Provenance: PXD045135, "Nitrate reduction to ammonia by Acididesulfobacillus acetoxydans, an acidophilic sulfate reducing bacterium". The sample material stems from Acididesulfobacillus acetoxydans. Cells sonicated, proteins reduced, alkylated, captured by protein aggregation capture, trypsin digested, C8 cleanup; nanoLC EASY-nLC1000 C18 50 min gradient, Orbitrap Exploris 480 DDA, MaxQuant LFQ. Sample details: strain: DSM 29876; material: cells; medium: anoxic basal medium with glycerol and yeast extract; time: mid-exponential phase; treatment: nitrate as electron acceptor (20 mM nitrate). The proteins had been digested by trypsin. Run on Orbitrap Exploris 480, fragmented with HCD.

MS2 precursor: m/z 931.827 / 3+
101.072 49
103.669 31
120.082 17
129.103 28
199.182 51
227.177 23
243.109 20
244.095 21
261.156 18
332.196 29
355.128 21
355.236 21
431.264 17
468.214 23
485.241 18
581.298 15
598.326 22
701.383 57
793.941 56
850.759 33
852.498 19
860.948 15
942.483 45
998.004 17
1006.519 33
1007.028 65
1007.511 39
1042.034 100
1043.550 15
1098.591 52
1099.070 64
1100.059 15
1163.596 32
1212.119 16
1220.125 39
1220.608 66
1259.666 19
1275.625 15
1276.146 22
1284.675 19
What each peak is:
261.156	y(2) +NK
332.196	y(3) +A
431.264	y(4) +V
1259.666	y(11)
860.948	y(15)++
942.483	y(16)++ +Y
1006.519	y(17)++ +Q
1042.034	y(18)++ +A
1098.591	y(19)++ +L
1220.125	y(21)++ +NE
227.177	b(2) +LI
355.236	b(3) +Q
598.326	b(5) +NE
129.103	y(1)-H2O
998.004	y(17)-NH3++
1275.625	y(22)-NH3++
581.298	b(5)-NH3
199.182	a(2)
485.241	int(IQNE)
101.072	immonium Q
120.082	immonium F
1007.028	y(17)++ 13C
Best hit: LIQNELAQYNSFLAERPMMIVANK
Chance of being right: 90%
PTMs: none
Matched intensity: 55%
Backbone bonds with an ion: 11 of 23
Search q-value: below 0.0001
Protein match: GTPase Obg (obg, A0A8S0X2Q7)
Residues: 260-283
Residues whose order the peaks leave open: N4-E5, N10-L13, A14-I20, N23-K24